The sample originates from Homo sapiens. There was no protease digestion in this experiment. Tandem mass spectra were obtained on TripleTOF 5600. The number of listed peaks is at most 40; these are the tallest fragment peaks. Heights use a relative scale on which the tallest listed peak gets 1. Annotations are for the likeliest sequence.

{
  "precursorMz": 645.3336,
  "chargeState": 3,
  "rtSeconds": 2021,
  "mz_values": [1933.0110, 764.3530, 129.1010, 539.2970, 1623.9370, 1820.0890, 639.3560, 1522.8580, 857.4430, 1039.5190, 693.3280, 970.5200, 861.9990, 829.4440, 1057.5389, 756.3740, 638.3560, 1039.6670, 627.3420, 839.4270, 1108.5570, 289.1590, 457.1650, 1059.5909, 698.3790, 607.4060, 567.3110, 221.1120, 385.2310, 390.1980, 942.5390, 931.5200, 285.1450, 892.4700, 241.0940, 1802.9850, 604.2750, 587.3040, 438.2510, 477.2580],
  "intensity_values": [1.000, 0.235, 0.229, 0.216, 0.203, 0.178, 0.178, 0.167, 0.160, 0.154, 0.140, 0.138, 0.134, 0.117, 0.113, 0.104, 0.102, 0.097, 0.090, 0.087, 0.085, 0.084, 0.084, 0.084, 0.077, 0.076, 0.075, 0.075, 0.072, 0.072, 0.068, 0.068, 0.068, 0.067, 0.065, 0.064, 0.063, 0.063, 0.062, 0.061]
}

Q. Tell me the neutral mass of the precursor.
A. By the relation M = (m/z − 1.00728) × 3, M is 1932.979 Da.

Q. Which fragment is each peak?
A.
* 390.1980 = y3
* 693.3280 = y6
* 764.3530 = y7
* 539.2970 = y10++
* 385.2310 = b3
* 627.3420 = b5
* 756.3740 = b6
* 857.4430 = b7
* 970.5200 = b8
* 1057.5389 = b9
* 1059.5909 = y10-H2O
* 839.4270 = b7-H2O
* 477.2580 = b8-NH3++
* 1039.5190 = b9-H2O
* 892.4700 = b16-H2O++
* 829.4440 = a7
* 639.3560 = prec-H2O+++

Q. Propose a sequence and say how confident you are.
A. DRLIEETISIAMATKEN (very high)

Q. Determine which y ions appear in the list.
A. y3, y6, y7 and y10.